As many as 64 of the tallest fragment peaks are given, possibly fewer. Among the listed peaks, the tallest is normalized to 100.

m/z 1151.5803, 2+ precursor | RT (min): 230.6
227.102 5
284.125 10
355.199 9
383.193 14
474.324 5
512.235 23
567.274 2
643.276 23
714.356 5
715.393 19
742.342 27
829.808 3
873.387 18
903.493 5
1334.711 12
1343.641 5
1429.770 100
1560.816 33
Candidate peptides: {"PEGVEMVMPGDNIQMTVTLIK": "90%"}
Modifications: none
Bonds covered: 8 of 20
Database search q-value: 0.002
Precursor neutral mass: 2301.146 Da
Identified fragments: 1429.770 = y13; 1560.816 = y14; 742.342 = b7; 643.276 = b6; 512.235 = b5; 715.393 = y13^2+; 873.387 = b8; 383.193 = b4; 284.125 = b3; 355.199 = a4; 227.102 = b2; 474.324 = y4

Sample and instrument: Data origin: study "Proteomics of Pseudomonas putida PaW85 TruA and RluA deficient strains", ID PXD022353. Origin (species): Pseudomonas putida KT2440. Cleavage enzyme: trypsin. Instrument: LTQ Orbitrap XL.